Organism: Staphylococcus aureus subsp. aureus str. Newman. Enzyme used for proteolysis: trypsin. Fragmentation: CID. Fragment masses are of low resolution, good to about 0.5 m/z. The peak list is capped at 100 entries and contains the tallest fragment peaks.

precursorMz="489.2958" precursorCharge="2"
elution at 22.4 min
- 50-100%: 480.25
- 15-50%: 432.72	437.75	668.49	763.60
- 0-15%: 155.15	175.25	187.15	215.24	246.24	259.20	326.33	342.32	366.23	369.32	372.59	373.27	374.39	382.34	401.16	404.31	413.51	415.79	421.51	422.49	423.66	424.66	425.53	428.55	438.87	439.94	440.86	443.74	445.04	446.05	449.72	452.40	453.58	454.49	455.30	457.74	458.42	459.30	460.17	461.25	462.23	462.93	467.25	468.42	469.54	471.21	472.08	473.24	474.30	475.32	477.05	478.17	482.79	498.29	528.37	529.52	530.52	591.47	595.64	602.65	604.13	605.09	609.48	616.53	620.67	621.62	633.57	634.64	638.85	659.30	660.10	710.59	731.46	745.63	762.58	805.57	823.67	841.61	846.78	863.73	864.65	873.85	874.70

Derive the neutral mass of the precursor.
It comes to 976.577 Da, via (m/z − 1.00728) × 2.

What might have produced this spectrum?
1. LTEK[Label:13C(6)15N(2)]ETLK[Label:13C(6)15N(2)]	high, 99%

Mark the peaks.
187.15 is a2, 215.24 is b2, 432.72 is y7++, 452.40 is a4, 498.29 is y4, 609.48 is b5, 634.64 is y5, 710.59 is b6, 745.63 is y6-H2O, 763.60 is y6, 805.57 is b7-H2O, 823.67 is b7, 864.65 is y7

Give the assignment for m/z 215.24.
m/z: 215.24 | Ion: b2 | Description: the first 2 residues (LT), charge 1+